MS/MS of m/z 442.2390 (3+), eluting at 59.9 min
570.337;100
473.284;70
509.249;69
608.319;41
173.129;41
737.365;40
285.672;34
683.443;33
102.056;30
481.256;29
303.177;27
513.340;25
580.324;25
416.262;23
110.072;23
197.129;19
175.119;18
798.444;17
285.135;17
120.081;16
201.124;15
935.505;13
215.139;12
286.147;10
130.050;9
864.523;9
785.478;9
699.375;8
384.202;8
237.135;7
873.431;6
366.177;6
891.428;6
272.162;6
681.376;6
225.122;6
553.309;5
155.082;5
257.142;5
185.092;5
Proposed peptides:
1. ELFHVEPGLQR: 0.99
PTMs: none | Formula: C60H93N17O17 | Calculated mass: 1323.6935 Da | Error: +1.2 ppm | Share of listed intensity explained: 73% | Backbone bonds with an ion: 8 of 10 | Source protein: E3 ubiquitin-protein ligase UHRF1 (UHRF1, Q96T88) | Location: 34-44 | Species: Homo sapiens | Residues the ladder does not order: E1-F3
Fragment assignments: [(175.12, "y1"), (303.18, "y2"), (416.26, "y3"), (473.28, "y4"), (570.34, "y5"), (285.67, "y5(2+)"), (699.38, "y6"), (798.44, "y7"), (935.51, "y8"), (286.15, "y2-NH3"), (553.31, "y5-NH3"), (681.38, "y6-H2O"), (225.12, "b2-H2O"), (509.25, "b4-H2O"), (608.32, "b5-H2O"), (737.37, "b6-H2O"), (891.43, "b8-H2O"), (102.06, "a1"), (215.14, "a2"), (155.08, "int PG"), (237.14, "int HV"), (257.14, "int FH-CO"), (285.14, "int FH"), (366.18, "int HVE"), (384.20, "int FHV"), (110.07, "Imm-H"), (120.08, "Imm-F")]

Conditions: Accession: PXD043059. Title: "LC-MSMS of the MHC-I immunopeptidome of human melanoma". organism=Homo sapiens. Sample details: extract: MHC class I immunoprecipitated peptides. Peptides analyzed as is, no protease digest. Measurements were performed with orbitrap as the instrument.